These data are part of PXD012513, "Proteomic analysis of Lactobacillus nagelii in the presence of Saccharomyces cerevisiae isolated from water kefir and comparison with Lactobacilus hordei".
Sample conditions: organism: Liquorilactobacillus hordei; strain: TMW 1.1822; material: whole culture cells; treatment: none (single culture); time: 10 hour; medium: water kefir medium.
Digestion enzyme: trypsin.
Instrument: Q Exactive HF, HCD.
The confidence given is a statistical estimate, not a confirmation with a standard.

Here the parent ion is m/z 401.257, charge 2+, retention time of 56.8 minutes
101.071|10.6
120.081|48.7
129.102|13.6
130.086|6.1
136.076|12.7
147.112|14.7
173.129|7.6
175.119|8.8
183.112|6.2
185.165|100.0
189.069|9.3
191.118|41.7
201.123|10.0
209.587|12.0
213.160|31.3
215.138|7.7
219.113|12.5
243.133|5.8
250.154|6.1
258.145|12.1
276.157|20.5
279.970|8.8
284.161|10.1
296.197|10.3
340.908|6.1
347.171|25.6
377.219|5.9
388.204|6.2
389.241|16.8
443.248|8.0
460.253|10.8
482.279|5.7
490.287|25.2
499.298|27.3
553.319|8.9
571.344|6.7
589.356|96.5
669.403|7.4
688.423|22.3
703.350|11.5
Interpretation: LVVTLEK (prob. 0.99)
Modifications: none; Elemental formula: C37H68N8O11; Theoretical neutral mass: 800.5008 Da; Backbone bonds with an ion: 6 of 6; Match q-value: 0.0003; Protein match: Peptide ABC transporter substrate-binding protein (BSQ49_11180, A0A3S6QWT5); Position in protein: 164-170; Protein's organism: Liquorilactobacillus hordei; Measured neutral mass: 800.499 Da
Marked peaks: 129.102: y1-H2O; 130.086: y1-NH3; 147.112: y1; 173.129: internal VT-CO; 183.112: internal VT-H2O; 185.165: a2; 201.123: internal VT; 213.160: b2; 215.138: internal TL; 243.133: internal LE; 258.145: y2-H2O; 276.157: y2; 389.241: y3; 443.248: internal VTLE; 490.287: y4; 571.344: y5-H2O; 589.356: y5; 688.423: y6